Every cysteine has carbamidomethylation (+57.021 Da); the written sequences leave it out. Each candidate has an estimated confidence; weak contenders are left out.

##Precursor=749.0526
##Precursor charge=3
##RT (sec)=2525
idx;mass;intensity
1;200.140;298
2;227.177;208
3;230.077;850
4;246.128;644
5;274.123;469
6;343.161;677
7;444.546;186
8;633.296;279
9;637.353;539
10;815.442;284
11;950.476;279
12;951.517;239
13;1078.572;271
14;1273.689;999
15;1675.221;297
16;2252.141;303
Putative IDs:
  NDICIENIPIIHFENYLK	high, 90%
Modifications: only the fixed ones
Intensity explained: 73%
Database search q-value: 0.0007
Residues the ladder does not order: N1-D2, C4-I5, E6-I8, P9-I11, H12-K18
Identified fragments:
* 227.177 = int(II)
* 230.077 = b2
* 246.128 = int(IC-CO)
* 274.123 = int(IC)
* 343.161 = b3
* 637.353 = y10++
* 815.442 = y13++
* 950.476 = y7
* 1273.689 = y10

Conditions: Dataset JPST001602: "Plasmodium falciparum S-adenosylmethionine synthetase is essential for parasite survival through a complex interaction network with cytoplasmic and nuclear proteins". Sample conditions: organism: Plasmodium falciparum; strain: NF54; extract: streptavidin pull-down of biotinylated proteins; method: nanoLC-MS/MS Orbitrap Exploris 480 DDA positive mode. Digestion: trypsin. Fragment ions were generated by HCD.